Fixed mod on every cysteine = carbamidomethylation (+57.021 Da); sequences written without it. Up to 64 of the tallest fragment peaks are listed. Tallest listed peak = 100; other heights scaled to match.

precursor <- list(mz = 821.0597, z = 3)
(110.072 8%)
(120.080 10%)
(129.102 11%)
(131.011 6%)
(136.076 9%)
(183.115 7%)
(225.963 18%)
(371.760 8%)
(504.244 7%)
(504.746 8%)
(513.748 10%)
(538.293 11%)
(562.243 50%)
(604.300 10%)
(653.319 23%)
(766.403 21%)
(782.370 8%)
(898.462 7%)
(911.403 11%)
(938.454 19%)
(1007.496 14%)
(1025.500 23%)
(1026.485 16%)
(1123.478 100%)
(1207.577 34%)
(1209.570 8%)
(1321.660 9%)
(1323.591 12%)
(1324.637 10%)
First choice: HSTVLDIGDSLSIPDEFTEEEK - 90%
PTMs: none
Chemical formula: C106H165N25O42
Theoretical neutral mass: 2460.1544 Da
Error: +1.2 ppm
Backbone bonds with an ion: 9 of 21
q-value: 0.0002
Measured neutral mass: 2460.157 Da
Peaks accounted for: 782.370: y6, 911.403: y7, 1123.478: y9, 562.243: y9^2+, 1323.591: y11, 538.293: b5, 653.319: b6, 766.403: b7, 938.454: b9, 1025.500: b10, 129.102: y1-H2O, 1007.496: b10-H2O, 504.244: b10-H2O^2+, 1207.577: b12-H2O, 604.300: b12-H2O^2+, 110.072: immonium H, 120.080: immonium F, 504.746: b10-H2O^2+ M+1

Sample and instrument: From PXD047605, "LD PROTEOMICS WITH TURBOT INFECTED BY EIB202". Taxon: Scophthalmus maximus. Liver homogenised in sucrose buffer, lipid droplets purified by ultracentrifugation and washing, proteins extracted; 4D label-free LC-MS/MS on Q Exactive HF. Experimental condition: material: liver lipid droplets; time: 48 hours post-injection; treatment: PBS injection (control). Cleavage enzyme: trypsin. Which instrument and fragmentation? Q Exactive HF and HCD.